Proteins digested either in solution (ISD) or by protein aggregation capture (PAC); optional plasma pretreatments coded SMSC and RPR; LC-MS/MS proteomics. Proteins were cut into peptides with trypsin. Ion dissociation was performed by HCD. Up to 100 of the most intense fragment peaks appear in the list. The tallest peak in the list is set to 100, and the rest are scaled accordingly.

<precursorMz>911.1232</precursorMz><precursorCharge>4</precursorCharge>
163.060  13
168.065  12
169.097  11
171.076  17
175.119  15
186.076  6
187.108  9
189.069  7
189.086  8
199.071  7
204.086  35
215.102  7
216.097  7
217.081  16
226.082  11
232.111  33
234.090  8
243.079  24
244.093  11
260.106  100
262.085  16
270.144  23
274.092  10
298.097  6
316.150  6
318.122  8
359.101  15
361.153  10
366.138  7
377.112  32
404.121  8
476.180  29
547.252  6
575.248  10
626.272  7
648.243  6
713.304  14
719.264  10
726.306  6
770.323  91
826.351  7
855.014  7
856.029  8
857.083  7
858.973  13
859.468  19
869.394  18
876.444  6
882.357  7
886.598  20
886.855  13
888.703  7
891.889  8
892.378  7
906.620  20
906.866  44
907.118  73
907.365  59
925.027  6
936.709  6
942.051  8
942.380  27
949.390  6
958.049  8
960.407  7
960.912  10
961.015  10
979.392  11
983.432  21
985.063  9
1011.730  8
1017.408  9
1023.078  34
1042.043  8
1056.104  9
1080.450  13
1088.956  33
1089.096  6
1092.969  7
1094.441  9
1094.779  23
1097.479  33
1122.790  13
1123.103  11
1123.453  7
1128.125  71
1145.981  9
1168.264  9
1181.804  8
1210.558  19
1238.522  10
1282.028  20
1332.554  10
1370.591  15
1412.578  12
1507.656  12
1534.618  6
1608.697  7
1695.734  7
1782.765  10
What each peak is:
mz,ion
175.119,y1 +R
232.111,y3^2 +QC[Carbamidomethyl]
626.272,y4 +Y
713.304,y5 +S
770.323,y6 +G
869.394,y7 +V
983.432,y8 +N
1097.479,y9 +N
1210.558,y10 +L
1370.591,y11 +C[Carbamidomethyl]
1507.656,y12 +H
1608.697,y13 +T
1695.734,y14 +S
1782.765,y15 +S
891.889,y15^2
960.407,y16^2 +H
1088.956,y18^2 +PC[Carbamidomethyl]
726.306,y18^3
1145.981,y19^2 +N
1238.522,y21^2 +GQ
1282.028,y22^2 +S
855.014,y22^3
1332.554,y23^2 +T
888.703,y23^3
1412.578,y24^2 +C[Carbamidomethyl]
942.051,y24^3
985.063,y25^3 +E
1023.078,y26^3 +N
1056.104,y27^3 +V
1094.441,y28^3 +D
1128.125,y29^3 +T
260.106,b2 +VC[Carbamidomethyl]
361.153,b3 +T
476.180,b4 +D
575.248,b5 +V
925.027,b24^3
958.049,b25^3 +V
318.122,y2-17
1080.450,y9-17
547.252,a5
906.620,prec-18^4
906.866,prec-17^4
171.076,int TS-18
187.108,int DV-28
189.086,int TS
199.071,int TD-18
215.102,int DV
216.097,int NE-28
217.081,int TD
226.082,int NE-18
234.090,int C[Carbamidomethyl]T-28
244.093,int NE
262.085,int C[Carbamidomethyl]T
298.097,int C[Carbamidomethyl]H
316.150,int TDV
359.101,int C[Carbamidomethyl]TD-18
377.112,int C[Carbamidomethyl]TD
404.121,int NEC[Carbamidomethyl]
907.118,prec-17^4 13C
907.365,prec-17^4 13C2
960.912,y16^2 13C
1094.779,y28^3 13C
Proposed peptide: VC[Carbamidomethyl]TDVNEC[Carbamidomethyl]TSGQNPC[Carbamidomethyl]HSSTHC[Carbamidomethyl]LNNVGSYQC[Carbamidomethyl]R - confident
Elemental formula: C141H221N49O55S5 | Calculated monoisotopic mass: 3640.4606 Da | Intensity explained: 73%